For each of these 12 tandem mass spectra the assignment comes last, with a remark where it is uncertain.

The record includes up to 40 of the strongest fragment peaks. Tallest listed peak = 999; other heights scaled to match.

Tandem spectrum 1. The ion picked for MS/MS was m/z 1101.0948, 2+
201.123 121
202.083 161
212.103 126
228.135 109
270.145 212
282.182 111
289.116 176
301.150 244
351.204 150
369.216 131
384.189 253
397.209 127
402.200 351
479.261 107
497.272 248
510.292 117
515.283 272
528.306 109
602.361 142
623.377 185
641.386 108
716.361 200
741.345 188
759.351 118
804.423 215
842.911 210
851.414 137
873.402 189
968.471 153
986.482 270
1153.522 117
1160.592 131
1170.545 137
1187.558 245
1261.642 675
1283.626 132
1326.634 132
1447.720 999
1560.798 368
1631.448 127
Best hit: LSVLDLLWTQLDSDSNLIR
ID confidence: high
Other possibilities: none in contention
PTMs: none
Elemental formula: C98H161N25O32
Backbone bonds with an ion: 8 of 18
Source protein: Protein DOP1 (DOP1, Q03921)
Order not fixed by the main ion series: L1-S2, V3-D5, Q10-D12, S13-D14, S15-R19
Peaks accounted for: {"y5": 602.361, "y7": 804.423, "y10": 1160.592, "y11": 1261.642, "y12": 1447.720, "y13": 1560.798, "b2": 201.123, "b5": 528.306, "b6": 641.386, "b3-H2O": 282.182, "b5-H2O": 510.292, "b6-H2O": 623.377}

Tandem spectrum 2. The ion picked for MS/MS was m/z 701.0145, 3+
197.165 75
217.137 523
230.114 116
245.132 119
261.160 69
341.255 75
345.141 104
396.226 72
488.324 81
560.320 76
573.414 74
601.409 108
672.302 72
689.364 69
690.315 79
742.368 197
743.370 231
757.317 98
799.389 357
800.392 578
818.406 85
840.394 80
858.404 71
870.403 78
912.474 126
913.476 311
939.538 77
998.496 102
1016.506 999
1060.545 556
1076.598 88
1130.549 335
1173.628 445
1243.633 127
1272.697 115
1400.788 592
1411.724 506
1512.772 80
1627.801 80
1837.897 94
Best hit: MITQDTPALNPTEEHYLK
ID confidence: very high
Other possibilities: none in contention
PTMs: none
Elemental formula: C92H145N23O31S
Backbone bonds with an ion: 10 of 17
Source protein: PX domain-containing protein LEC1 (LEC1, Q06839)
Order not fixed by the main ion series: M1-I2, T3-Q4, P7-A8, P11-T12, H15-K18
Peaks accounted for: {"y4": 560.320, "y5": 689.364, "y6": 818.406, "y8": 1016.506, "y9": 1130.549, "y10": 1243.633, "y12": 1411.724, "y13": 1512.772, "y14": 1627.801, "b2": 245.132, "b6": 690.315, "b8": 858.404, "y6-H2O": 800.392, "y8-H2O": 998.496, "b6-H2O": 672.302, "b8-H2O": 840.394, "a2": 217.137, "internal-TQ": 230.114, "internal-TQD": 345.141, "internal-PALN": 396.226, "internal-PTEEHY": 757.317}

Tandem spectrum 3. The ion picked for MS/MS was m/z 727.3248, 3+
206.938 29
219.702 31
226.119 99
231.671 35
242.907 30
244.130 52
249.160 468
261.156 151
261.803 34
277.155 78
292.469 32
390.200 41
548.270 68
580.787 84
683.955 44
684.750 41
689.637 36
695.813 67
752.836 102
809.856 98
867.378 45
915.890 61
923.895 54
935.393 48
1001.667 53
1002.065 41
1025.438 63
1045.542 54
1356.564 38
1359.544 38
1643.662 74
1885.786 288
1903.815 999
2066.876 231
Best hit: LYGNNNNDDDRNINSAENK
ID confidence: very high
Other possibilities: none in contention
PTMs: none
Elemental formula: C86H134N30O37
Backbone bonds with an ion: 11 of 18
Source protein: Bud site selection protein 6 (BUD6, P41697)
Order not fixed by the main ion series: R11-N14, S15-A16, N18-K19
Peaks accounted for: {"y2": 261.156, "y3": 390.200, "y5": 548.270, "y9": 1045.542, "y10^2": 580.787, "y12^2": 695.813, "y13^2": 752.836, "y14^2": 809.856, "y16^2": 923.895, "y17": 1903.815, "y18": 2066.876, "b2": 277.155, "y2-NH3": 244.130, "y18-NH3^2": 1025.438, "a2": 249.160}

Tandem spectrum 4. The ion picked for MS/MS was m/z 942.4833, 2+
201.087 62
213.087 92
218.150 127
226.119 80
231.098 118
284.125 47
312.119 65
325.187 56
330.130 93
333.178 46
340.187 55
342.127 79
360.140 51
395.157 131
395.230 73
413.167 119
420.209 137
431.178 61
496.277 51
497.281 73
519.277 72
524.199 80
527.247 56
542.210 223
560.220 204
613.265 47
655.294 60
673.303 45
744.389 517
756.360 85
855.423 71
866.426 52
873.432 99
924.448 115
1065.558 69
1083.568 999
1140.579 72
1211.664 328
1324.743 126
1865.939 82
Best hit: EAETEIKPIEPQVSDAK
ID confidence: very high
Other possibilities: none in contention
PTMs: none
Elemental formula: C81H134N20O31
Backbone bonds with an ion: 12 of 16
Source protein: UBP3-associated protein BRE5 (BRE5, P53741)
Order not fixed by the main ion series: E1-A2, P8-I9, P11-Q12, A16-K17
Peaks accounted for: {"y2": 218.150, "y3": 333.178, "y4": 420.209, "y5": 519.277, "y7": 744.389, "y8": 873.432, "y10": 1083.568, "y11": 1211.664, "y12": 1324.743, "b2": 201.087, "b3": 330.130, "b4": 431.178, "b5": 560.220, "b6": 673.303, "b10": 1140.579, "y8-H2O": 855.423, "y10-H2O": 1065.558, "b3-H2O": 312.119, "b4-H2O": 413.167, "b5-H2O": 542.210, "b6-H2O": 655.294, "internal-ET-H2O": 213.087, "internal-PQ": 226.119, "internal-ET": 231.098, "internal-PQV": 325.187, "internal-PIE": 340.187, "internal-ETE-H2O": 342.127, "internal-ETE": 360.140, "internal-PQVSD": 527.247}

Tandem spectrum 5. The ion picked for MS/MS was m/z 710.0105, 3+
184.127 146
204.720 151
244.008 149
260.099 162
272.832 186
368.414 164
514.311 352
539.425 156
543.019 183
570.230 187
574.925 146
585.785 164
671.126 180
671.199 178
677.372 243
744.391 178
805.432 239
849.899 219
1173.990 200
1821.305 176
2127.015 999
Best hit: TNTLHENQEQQQYPNKR
ID confidence: high
Other possibilities: none in contention
PTMs: none
Elemental formula: C88H138N30O32
Backbone bonds with an ion: 4 of 16
Source protein: DNA repair and recombination protein RAD52 (RAD52, P06778)
Order not fixed by the main ion series: T1-L4, H5-Q11, P14-R17
Peaks accounted for: {"y4": 514.311, "y5": 677.372, "y6": 805.432, "y13^2": 849.899}

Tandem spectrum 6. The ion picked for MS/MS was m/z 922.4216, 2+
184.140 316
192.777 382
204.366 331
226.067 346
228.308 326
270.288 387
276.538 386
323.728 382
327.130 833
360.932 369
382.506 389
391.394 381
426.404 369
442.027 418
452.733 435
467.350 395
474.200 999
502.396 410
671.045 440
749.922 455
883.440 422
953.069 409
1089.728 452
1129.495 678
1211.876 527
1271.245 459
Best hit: (-17.03)-QTNFLQDMMSGFLGGSK
ID confidence: high
Other possibilities: none in contention
PTMs: cyclisation to pyroglutamate on the N-terminus
Elemental formula: C80H122N20O26S2
Backbone bonds with an ion: 4 of 16
Source protein: Golgi to ER traffic protein 4 (GET4, Q12125)
Order not fixed by the main ion series: Q1-N3, L5-Q6, D7-M8, M9-K17
Peaks accounted for: {"y9": 883.440, "y11": 1129.495, "b3": 327.130, "b4": 474.200}

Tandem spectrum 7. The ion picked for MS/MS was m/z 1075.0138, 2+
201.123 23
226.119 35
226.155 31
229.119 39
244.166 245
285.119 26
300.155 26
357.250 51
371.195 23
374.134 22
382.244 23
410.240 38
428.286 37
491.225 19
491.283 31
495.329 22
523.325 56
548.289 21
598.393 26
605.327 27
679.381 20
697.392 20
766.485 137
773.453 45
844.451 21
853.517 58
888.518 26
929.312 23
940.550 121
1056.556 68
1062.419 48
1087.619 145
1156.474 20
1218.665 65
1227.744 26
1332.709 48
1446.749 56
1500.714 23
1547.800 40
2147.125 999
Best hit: VESNGDTNNMFSSPAGLALPK
ID confidence: very high
Other possibilities: none in contention
PTMs: none
Elemental formula: C91H145N25O33S
Backbone bonds with an ion: 13 of 20
Source protein: Transcription initiation factor TFIID subunit 4 (TAF4, P50105)
Order not fixed by the main ion series: V1-E2, S3-D6, P14-A15, G16-L17, P20-K21
Peaks accounted for: {"y2": 244.166, "y3": 357.250, "y4": 428.286, "y6": 598.393, "y8": 766.485, "y9": 853.517, "y10": 940.550, "y11": 1087.619, "y12": 1218.665, "y13": 1332.709, "y14": 1446.749, "y15": 1547.800, "b2": 229.119, "b10": 1062.419, "y2-H2O": 226.155, "a2": 201.123, "internal-PAG": 226.119, "internal-SNGD": 374.134, "internal-PAGLA": 410.240, "internal-PAGLAL": 523.325}

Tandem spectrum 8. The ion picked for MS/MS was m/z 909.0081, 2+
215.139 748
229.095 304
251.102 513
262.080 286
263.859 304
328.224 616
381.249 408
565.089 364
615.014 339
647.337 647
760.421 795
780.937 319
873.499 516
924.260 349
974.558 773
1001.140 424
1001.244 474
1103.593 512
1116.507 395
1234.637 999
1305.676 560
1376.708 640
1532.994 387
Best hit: TIILAAMETILSNLDAK
ID confidence: very high
Other possibilities: none in contention
PTMs: none
Elemental formula: C80H141N19O26S
Backbone bonds with an ion: 10 of 16
Source protein: U3 small nucleolar RNA-associated protein 10 (UTP10, P42945)
Order not fixed by the main ion series: T1-I2, S12-K17
Peaks accounted for: {"y6": 647.337, "y7": 760.421, "y8": 873.499, "y9": 974.558, "y10": 1103.593, "y11": 1234.637, "y12": 1305.676, "y13": 1376.708, "b2": 215.139, "b3": 328.224}

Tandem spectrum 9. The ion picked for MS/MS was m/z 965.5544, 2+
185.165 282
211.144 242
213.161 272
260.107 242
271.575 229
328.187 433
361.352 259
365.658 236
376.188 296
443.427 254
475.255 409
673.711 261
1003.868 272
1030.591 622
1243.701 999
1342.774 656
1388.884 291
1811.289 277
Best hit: LVDFLVNVQSILNAASVK
ID confidence: high
Other possibilities: none in contention
PTMs: none
Elemental formula: C88H148N22O26
Backbone bonds with an ion: 6 of 17
Source protein: Chromatin structure-remodeling complex protein RSC58 (RSC58, Q07979)
Order not fixed by the main ion series: L1-V2, N7-V8, Q9-K18
Peaks accounted for: {"y10": 1030.591, "y12": 1243.701, "y13": 1342.774, "b2": 213.161, "b3": 328.187, "b4": 475.255, "a2": 185.165, "internal-DFL": 376.188}

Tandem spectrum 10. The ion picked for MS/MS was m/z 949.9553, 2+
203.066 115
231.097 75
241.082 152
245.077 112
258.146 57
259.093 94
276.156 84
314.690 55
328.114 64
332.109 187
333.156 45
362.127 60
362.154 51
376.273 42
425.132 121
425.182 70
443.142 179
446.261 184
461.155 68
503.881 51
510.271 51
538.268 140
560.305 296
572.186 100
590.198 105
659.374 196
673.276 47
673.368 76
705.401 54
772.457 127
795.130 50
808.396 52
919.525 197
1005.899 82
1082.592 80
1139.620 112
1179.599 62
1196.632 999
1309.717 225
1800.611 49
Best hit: EESDEIGGYFIVNGIEK
ID confidence: very high
Other possibilities: none in contention
PTMs: none
Elemental formula: C84H127N19O31
Backbone bonds with an ion: 12 of 16
Source protein: DNA-directed RNA polymerase I subunit RPA135 (RPA135, P22138)
Order not fixed by the main ion series: S3-D4, G14-I15, E16-K17
Peaks accounted for: {"y2": 276.156, "y4": 446.261, "y5": 560.305, "y6": 659.374, "y7": 772.457, "y8": 919.525, "y9": 1082.592, "y10": 1139.620, "y11": 1196.632, "y12": 1309.717, "b2": 259.093, "b4": 461.155, "b5": 590.198, "y2-H2O": 258.146, "y11-NH3": 1179.599, "b2-H2O": 241.082, "b3-H2O": 328.114, "b4-H2O": 443.142, "b5-H2O": 572.186, "a2": 231.097, "internal-SD": 203.066, "internal-DE": 245.077, "internal-ESD": 332.109, "internal-GGYF": 425.182}

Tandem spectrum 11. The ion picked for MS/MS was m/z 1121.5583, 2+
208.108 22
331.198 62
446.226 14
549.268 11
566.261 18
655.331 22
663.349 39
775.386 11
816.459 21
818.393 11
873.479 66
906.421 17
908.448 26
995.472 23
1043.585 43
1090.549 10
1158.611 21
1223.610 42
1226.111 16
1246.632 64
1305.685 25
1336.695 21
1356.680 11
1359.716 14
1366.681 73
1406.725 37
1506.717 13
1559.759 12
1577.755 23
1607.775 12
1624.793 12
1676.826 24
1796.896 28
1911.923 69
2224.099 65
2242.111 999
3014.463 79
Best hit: DIEGTHGVVIGGFKLNDAEDR
ID confidence: low
Other possibilities: none in contention
Peaks accounted for: {"b9": 908.448, "precursor": 2242.111}

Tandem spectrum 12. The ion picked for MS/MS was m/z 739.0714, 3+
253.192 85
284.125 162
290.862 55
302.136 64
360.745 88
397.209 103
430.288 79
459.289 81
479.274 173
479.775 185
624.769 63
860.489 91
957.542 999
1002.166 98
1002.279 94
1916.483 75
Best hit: (+42.01)-SATLFNNIELLPPDALFGIK
ID confidence: low
Other possibilities: none in contention
Peaks accounted for: {"y8": 860.489, "y9": 957.542, "y9^2": 479.274, "b3": 302.136, "b3-H2O": 284.125, "b4-H2O": 397.209, "y9^2 13C": 479.775}

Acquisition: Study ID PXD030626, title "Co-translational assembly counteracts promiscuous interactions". The sample was taken from Saccharomyces cerevisiae. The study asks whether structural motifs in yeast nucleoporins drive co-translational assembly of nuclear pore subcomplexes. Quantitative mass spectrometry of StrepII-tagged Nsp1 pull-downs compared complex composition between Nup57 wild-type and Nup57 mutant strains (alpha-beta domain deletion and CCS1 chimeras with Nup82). Digested with trypsin. Spectrometer: Orbitrap Fusion Lumos. Processing: isotope clusters collapsed and converted to charge 1; other peaks left as measured.